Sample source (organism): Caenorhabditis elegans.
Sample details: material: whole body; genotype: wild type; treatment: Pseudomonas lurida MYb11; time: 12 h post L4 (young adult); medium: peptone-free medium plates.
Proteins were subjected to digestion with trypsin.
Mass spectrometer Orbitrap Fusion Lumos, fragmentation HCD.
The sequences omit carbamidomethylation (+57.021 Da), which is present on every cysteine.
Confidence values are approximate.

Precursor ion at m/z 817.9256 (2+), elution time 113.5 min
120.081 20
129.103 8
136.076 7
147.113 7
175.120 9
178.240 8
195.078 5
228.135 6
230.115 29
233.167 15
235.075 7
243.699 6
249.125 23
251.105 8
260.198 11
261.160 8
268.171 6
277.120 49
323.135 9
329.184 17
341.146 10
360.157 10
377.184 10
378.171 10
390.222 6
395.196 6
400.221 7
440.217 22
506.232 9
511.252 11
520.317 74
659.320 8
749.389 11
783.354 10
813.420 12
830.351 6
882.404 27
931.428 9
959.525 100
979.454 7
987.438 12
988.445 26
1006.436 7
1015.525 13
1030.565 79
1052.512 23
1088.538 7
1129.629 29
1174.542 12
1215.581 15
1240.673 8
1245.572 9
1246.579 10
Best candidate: FETQVAPINDPYLK
How sure: 99%
Not ruled out: none found
Formula: C76H115N17O23 | Error: +0.9 ppm | Matched intensity: 61% | Backbone bonds with an ion: 9 of 13 | Species: Caenorhabditis elegans | Measured neutral mass: 1633.837 Da
Peak identities:
120.081 20 immonium F
129.103 8 y1-H2O
136.076 7 immonium Y
147.113 7 y1
175.120 9 n/a
178.240 8 n/a
195.078 5 n/a
228.135 6 internal QV
230.115 29 internal TQ
233.167 15 n/a
235.075 7 n/a
243.699 6 n/a
249.125 23 a2
251.105 8 n/a
260.198 11 y2
261.160 8 n/a
268.171 6 n/a
277.120 49 b2
323.135 9 n/a
329.184 17 internal TQV
341.146 10 n/a
360.157 10 b3-H2O
377.184 10 n/a
378.171 10 b3
390.222 6 n/a
395.196 6 n/a
400.221 7 internal TQVA
440.217 22 internal PIND
506.232 9 b4
511.252 11 n/a
520.317 74 y4
659.320 8 n/a
749.389 11 y6
783.354 10 n/a
813.420 12 n/a
830.351 6 n/a
882.404 27 n/a
931.428 9 n/a
959.525 100 y8
979.454 7 n/a
987.438 12 n/a
988.445 26 n/a
1006.436 7 n/a
1015.525 13 n/a
1030.565 79 y9
1052.512 23 n/a
1088.538 7 n/a
1129.629 29 y10
1174.542 12 n/a
1215.581 15 n/a
1240.673 8 y11-NH3
1245.572 9 n/a
1246.579 10 n/a